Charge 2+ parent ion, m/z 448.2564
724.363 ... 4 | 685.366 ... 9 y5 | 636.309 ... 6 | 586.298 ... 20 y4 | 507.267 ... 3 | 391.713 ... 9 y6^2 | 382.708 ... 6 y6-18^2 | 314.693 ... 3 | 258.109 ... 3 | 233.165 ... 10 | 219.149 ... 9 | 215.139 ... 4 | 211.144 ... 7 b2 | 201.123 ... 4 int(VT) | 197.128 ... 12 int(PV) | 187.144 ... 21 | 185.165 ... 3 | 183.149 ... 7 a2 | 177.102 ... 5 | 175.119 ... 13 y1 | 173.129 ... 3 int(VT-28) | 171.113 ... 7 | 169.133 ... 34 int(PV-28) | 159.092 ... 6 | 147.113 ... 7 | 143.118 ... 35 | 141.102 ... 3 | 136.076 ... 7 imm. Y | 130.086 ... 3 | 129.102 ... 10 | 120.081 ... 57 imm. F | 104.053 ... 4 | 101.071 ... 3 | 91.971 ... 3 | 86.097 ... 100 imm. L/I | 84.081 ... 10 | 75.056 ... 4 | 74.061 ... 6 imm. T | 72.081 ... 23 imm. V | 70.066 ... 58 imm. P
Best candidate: LPVTFYR (50%)

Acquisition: Proteins were digested with trypsin. Mass spectrometer: Q Exactive. Fragmentation method: HCD.